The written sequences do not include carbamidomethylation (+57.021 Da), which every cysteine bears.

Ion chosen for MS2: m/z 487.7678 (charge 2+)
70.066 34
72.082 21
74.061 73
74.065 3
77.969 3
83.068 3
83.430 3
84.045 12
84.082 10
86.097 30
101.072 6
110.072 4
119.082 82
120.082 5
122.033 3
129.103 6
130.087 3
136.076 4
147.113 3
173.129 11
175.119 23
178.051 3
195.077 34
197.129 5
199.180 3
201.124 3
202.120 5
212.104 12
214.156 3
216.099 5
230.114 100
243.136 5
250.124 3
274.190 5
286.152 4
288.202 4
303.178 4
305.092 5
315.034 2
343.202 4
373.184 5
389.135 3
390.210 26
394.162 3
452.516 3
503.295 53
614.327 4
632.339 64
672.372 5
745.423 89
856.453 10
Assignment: TQIELSQR
ID confidence: 0.99
Other contenders: none in contention
PTMs: none | Elemental formula: C40H71N13O15 | Bonds covered: 6 of 7 | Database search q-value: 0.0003 | Observed mass: 973.521 Da
Marked peaks:
m/z 74.061: a1
m/z 84.045: immonium E-H2O
m/z 86.097: immonium L/I
m/z 101.072: immonium Q
m/z 173.129: LS-CO internal
m/z 175.119: y1
m/z 201.124: LS internal
m/z 202.120: a2
m/z 212.104: b2-H2O
m/z 216.099: SQ internal
m/z 230.114: b2
m/z 243.136: IE internal
m/z 286.152: y2-NH3
m/z 303.178: y2
m/z 343.202: b3
m/z 373.184: y3-NH3
m/z 390.210: y3
m/z 503.295: y4
m/z 614.327: y5-H2O
m/z 632.339: y5
m/z 745.423: y6
m/z 856.453: y7-NH3

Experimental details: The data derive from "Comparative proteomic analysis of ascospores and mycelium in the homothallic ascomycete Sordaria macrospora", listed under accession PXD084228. This one is from Sordaria macrospora. Conditions of this sample: genotype: wild type; medium: SWG medium. Protease: trypsin. Instrument: Q Exactive HF; fragmentation: HCD.